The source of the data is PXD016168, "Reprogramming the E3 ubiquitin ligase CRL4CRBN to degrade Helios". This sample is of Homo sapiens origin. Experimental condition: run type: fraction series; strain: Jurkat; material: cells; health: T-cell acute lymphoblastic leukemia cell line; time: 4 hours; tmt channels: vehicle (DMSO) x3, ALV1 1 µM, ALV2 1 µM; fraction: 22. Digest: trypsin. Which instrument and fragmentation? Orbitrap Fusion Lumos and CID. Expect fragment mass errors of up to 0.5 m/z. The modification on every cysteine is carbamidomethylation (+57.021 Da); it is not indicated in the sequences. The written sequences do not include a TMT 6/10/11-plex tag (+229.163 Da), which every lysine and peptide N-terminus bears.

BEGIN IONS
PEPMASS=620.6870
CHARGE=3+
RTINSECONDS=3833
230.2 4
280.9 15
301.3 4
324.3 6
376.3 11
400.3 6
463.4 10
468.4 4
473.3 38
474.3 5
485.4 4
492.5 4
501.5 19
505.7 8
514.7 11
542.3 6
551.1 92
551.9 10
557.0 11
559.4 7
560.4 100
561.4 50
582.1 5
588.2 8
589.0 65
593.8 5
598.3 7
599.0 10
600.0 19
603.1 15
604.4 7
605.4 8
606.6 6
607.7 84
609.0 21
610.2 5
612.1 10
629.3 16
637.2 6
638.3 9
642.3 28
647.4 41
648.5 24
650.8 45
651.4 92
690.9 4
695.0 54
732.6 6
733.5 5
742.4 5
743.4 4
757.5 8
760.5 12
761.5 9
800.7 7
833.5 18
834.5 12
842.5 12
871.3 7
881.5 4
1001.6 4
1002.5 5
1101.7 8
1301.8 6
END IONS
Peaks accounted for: 376.3: y1 +K | 463.4: y2 +S | 560.4: y3 +P | 280.9: y3^2 | 647.4: y4 +S | 324.3: y4^2 | 760.5: y5 +L | 514.7: y8^2 +PAV | 604.4: b4 | 732.6: b5 +Q | 833.5: b6 +T | 1001.6: b8 +PA | 501.5: b8^2 | 551.1: b9^2 +V | 607.7: b10^2 +L | 650.8: b11^2 +S | 842.5: y6-NH3 | 485.4: b3-H2O | 492.5: b8-H2O^2 | 629.3: y10^2 or y4-H2O | 642.3: b11-H2O^2 or b11-NH3^2
Best candidate: GTDTQTPAVLSPSK
Assignment confidence: 0.99
Runners-up: -
Intensity explained: 47%
From protein: 28S rRNA (cytosine(4447)-C(5))-methyltransferase (NOP2, P46087)
Location: 722-735
Precursor neutral mass: 1859.039 Da